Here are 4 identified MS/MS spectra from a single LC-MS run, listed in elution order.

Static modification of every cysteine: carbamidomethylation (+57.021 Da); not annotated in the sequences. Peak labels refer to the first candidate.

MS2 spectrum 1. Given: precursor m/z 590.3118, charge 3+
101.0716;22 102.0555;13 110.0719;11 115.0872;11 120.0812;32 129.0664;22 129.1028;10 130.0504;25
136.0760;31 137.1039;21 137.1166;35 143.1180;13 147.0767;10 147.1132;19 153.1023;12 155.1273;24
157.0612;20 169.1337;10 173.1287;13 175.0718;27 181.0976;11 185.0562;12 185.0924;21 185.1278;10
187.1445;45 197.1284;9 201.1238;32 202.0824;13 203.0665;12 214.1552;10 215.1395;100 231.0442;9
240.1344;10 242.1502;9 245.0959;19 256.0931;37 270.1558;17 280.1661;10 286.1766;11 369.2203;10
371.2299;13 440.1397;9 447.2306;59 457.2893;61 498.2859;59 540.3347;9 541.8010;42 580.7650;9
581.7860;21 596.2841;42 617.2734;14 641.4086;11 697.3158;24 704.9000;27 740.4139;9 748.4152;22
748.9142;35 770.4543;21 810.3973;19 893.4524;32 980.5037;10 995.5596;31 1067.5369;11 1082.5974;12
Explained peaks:
ion	m/z
y1	147.1132
y4	457.2893
y6	641.4086
y7	770.4543
y9	995.5596
y9++	498.2859
y10	1082.5974
y10++	541.8010
y13++	704.9000
y14++	748.4152
b2	203.0665
y1-H2O	129.1028
b2-H2O	185.0562
b3-H2O	256.0931
a2	175.0718
immonium Q	101.0716
immonium E	102.0555
y14++ iso1	748.9142
Best match: N[+0.9840]SASNIVSPQEALPGRK (99%)

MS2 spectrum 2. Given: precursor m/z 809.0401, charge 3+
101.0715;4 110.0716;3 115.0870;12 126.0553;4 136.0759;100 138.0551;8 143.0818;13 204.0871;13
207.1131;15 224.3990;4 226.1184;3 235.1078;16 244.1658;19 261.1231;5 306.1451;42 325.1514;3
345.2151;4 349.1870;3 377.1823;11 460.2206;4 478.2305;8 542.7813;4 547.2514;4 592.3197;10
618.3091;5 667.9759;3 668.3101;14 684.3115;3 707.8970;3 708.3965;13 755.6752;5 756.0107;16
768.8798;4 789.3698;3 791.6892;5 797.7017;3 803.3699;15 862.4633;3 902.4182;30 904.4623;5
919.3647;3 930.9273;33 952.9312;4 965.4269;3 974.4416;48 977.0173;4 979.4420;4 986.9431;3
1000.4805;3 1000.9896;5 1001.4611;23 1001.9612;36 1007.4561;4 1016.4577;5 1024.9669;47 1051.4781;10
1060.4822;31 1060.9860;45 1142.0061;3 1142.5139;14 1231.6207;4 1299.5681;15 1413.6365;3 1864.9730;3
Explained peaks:
ion	m/z
y2	244.1658
y3	345.2151
y6	618.3091
y16++	902.4182
y17++	930.9273
y18++	974.4416
y19++	1024.9669
y20++	1060.4822
y21++	1142.0061
b2	143.0818
b3	306.1451
b4	377.1823
b5	478.2305
y19-NH3++	1016.4577
y20-H2O++	1051.4781
b5-H2O	460.2206
b6-H2O	547.2514
a2	115.0870
a4	349.1870
precursor-NH3+++	803.3699
internal AY-CO	207.1131
internal AY	235.1078
immonium H	110.0716
immonium Y	136.0759
y20++ iso1	1060.9860
Best match: AAYATSGPMYLSDHENVGSETPK (90%)

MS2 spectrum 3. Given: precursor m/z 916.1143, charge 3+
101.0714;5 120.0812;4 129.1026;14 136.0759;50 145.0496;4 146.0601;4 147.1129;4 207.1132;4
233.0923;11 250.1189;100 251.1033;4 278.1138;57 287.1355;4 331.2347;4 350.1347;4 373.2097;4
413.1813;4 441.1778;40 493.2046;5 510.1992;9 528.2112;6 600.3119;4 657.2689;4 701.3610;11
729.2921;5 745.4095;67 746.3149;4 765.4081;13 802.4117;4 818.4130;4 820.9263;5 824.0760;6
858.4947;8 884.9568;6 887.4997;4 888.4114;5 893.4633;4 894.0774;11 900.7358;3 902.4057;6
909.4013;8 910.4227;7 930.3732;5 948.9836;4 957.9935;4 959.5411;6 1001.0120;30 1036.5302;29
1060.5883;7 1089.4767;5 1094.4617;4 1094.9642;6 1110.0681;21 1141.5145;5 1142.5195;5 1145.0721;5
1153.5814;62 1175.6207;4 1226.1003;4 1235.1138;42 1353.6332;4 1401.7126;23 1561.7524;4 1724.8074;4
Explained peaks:
ion	m/z
y1	147.1129
y3	331.2347
y7	745.4095
y7++	373.2097
y8	858.4947
y9	959.5411
y10	1060.5883
y11	1175.6207
y13	1401.7126
y13++	701.3610
y14++	765.4081
y16++	893.4633
y18++	1001.0120
y19++	1036.5302
y20++	1110.0681
y21++	1153.5814
y22++	1235.1138
b2	278.1138
b3	441.1778
b4	528.2112
b6	746.3149
y1-H2O	129.1026
y15-NH3++	820.9263
y16-NH3++	884.9568
y17-NH3++	948.9836
y21-NH3++	1145.0721
y22-H2O++	1226.1003
b4-H2O	510.1992
b5-H2O	657.2689
b6-NH3	729.2921
a2	250.1189
a3	413.1813
internal YS-H2O	233.0923
internal YS	251.1033
internal ASQ	287.1355
immonium Q	101.0714
immonium F	120.0812
immonium Y	136.0759
Best match: NYYSFASQQQKPEDTTIPSTELAK (99%)

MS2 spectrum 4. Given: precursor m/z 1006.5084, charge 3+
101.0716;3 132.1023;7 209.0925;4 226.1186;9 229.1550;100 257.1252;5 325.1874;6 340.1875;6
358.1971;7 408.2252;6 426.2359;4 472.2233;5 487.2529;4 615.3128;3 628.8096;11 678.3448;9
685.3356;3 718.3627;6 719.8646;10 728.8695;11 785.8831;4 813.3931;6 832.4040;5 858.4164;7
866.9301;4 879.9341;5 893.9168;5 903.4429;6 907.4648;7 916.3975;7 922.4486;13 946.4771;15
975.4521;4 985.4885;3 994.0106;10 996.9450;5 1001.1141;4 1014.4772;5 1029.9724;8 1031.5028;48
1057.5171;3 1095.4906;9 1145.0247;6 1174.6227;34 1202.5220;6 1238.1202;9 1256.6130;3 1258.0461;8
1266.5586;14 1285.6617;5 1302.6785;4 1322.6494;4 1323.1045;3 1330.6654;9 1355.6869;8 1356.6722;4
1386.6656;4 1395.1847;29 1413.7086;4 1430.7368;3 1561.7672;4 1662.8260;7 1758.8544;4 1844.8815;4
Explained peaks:
ion	m/z
y1	132.1023
y2	229.1550
y3	358.1971
y8	907.4648
y11	1174.6227
y12	1302.6785
y13	1430.7368
y14	1561.7672
y15	1662.8260
y18++	994.0106
b6	718.3627
b7	832.4040
b8	903.4429
b9	1031.5028
b11	1256.6130
b11++	628.8096
b12	1355.6869
b12++	678.3448
b13++	728.8695
b15++	858.4164
b16++	922.4486
b22++	1238.1202
b24++	1330.6654
b25++	1395.1847
y3-H2O	340.1875
y12-NH3	1285.6617
y13-NH3	1413.7086
y18-NH3++	985.4885
b9-NH3	1014.4772
b13-H2O++	719.8646
b14-NH3++	785.8831
b25-NH3++	1386.6656
internal PQ	226.1186
internal QQ	257.1252
internal PQV	325.1874
internal PQVT	426.2359
internal PQVTMQ	685.3356
immonium Q	101.0716
Best match: NPQQHLNAQPQVTMQQPAVHVQGQEPL (99%)

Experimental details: The specimen is from Homo sapiens. Experimental condition: material: cells; strain: 143B.TK- and its rho0 derivative (mixed); method: SILAC labelling, Q Exactive; silac mix: rho0 cells versus parental 143B.TK- cells. Fragmentation = HCD.